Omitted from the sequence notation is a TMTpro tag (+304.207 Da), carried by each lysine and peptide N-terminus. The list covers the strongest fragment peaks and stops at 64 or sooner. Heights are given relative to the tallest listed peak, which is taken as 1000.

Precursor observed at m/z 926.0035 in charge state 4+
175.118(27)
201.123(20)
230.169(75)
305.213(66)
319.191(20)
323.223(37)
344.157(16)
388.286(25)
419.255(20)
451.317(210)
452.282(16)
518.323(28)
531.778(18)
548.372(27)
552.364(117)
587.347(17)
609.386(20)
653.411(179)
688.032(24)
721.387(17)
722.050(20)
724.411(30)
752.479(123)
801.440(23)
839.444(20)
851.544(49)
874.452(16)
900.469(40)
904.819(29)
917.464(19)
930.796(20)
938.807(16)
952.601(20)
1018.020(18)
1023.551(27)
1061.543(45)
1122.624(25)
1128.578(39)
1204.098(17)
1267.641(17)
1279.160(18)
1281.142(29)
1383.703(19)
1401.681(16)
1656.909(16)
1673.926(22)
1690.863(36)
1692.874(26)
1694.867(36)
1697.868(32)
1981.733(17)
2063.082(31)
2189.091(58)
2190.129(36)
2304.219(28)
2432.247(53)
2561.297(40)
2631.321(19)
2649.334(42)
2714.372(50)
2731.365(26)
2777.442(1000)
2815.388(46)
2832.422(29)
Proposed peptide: NREELDKYW[+3.9949]SQQIEESTTVVTTK (probable, 85%) / something unlisted (outside chance, 15%)
Theoretical neutral mass: 3699.9777 Da
Error: +1.9 ppm
Explained intensity: 35%
Bond coverage: 13 of 22
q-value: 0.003
Species: Mus musculus
Residues whose order the peaks leave open: R2-D6, K7-Y8, W9-Q11, I13-E14, S16-T17
Fragment matches: {"y1": 451.317, "y3": 653.411, "y4": 752.479, "y2": 552.364, "cleaved tag": 305.213, "b14": 2432.247, "y5": 851.544, "b6": 1061.543, "b15": 2561.297, "b12": 2190.129, "b18-H2O": 2832.422, "b15²⁺": 1281.142, "y7-H2O²⁺": 518.323, "b17-H2O": 2731.365, "b11³⁺": 688.032, "y6": 952.601, "b1": 419.255, "b16-NH3": 2631.321, "b8": 1656.909, "internal-SQQ": 344.157}

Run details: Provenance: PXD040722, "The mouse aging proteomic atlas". Organism: Mus musculus. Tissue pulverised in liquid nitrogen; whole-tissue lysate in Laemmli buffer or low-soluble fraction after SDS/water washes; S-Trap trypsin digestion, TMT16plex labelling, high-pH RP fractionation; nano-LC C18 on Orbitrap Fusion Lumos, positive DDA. The protein sample was treated with trypsin for digestion. Instrument = Orbitrap Fusion Lumos.